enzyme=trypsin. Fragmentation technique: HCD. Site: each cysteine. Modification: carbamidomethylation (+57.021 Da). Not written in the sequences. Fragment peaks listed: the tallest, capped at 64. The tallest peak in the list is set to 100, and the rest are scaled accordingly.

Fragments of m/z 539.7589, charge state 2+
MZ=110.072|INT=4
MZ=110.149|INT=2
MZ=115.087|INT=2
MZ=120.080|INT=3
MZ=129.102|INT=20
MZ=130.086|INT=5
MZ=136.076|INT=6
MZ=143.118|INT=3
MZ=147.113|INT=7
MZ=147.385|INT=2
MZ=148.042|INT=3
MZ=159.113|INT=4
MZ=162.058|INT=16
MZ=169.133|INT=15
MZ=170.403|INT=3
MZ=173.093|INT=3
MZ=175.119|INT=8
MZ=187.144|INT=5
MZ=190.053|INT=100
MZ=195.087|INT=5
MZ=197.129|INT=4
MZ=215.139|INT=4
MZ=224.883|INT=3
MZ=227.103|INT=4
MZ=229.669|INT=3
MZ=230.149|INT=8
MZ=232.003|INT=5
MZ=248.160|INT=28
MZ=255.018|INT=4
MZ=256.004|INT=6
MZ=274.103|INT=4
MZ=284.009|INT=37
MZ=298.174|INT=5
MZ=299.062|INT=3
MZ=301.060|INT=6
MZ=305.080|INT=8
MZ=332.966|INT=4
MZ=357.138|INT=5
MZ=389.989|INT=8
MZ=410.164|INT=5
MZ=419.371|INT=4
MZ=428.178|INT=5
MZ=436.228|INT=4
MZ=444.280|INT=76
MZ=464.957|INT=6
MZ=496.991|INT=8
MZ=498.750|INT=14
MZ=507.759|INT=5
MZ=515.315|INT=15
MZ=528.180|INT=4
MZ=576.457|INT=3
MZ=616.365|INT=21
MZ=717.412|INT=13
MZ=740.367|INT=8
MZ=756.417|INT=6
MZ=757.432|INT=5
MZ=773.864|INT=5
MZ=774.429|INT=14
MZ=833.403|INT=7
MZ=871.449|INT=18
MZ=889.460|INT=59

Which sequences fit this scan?
[Acetyl]-M[Oxidation]DGTTAPVTK (99%)

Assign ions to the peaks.
190.053 b1; 444.280 y4; 889.460 y9; 248.160 y2; 616.365 y6; 129.102 y1-H2O; 871.449 y9-H2O; 162.058 a1; 169.133 int PV-CO; 515.315 y5; 774.429 y8; 717.412 y7; 305.080 b2; 230.149 y2-H2O; 147.113 y1; 756.417 y8-H2O; 130.086 y1-NH3; 507.759 precursor-CH4SO²⁺; 298.174 int PVT; 436.228 y9-H2O²⁺; 274.103 int DGT; 197.129 int PV; 173.093 int TA

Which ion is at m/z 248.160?
Ion y2 is the peak at m/z 248.160: the last 2 residues (TK), charge 1+.